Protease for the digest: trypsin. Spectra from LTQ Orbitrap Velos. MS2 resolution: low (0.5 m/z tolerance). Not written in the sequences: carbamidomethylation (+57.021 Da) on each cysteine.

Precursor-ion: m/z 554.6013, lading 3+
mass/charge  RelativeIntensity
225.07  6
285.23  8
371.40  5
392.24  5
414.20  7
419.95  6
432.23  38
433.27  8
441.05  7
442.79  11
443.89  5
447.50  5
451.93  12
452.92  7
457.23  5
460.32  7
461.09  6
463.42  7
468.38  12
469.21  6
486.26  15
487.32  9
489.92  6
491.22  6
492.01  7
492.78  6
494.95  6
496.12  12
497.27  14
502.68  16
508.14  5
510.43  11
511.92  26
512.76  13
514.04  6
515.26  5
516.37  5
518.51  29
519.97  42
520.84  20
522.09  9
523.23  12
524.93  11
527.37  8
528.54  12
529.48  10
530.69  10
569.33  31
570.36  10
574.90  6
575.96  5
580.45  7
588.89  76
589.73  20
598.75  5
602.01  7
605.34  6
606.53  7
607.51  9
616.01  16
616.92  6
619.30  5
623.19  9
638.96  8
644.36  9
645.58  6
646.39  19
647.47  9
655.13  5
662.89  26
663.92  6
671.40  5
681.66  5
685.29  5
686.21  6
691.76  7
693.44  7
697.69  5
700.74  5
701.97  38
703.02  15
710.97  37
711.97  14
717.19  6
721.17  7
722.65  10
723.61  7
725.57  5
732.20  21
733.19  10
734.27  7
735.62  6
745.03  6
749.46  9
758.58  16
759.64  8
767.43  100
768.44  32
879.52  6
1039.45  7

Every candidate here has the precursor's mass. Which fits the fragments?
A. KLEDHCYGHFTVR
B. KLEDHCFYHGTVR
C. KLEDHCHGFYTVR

Option B. How many b and y ions does each candidate match? 15 for A, 17 for B and 14 for C.

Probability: 0.99
Ions assigned: 432.23 is y4; 569.33 is y5 +H; 732.20 is y6 +Y; 879.52 is y7 +F; 1039.45 is y8 +C; 519.97 is y8^2+; 588.89 is y9^2+ +H; 646.39 is y10^2+ +D; 710.97 is y11^2+ +E; 767.43 is y12^2+ +L; 486.26 is b4; 623.19 is b5 +H; 616.01 is b9^2+; 644.36 is b10^2+ +G; 414.20 is y4-18; 701.97 is y11-18^2+; 433.27 is y4 13C; 570.36 is y5 13C; 733.19 is y6 13C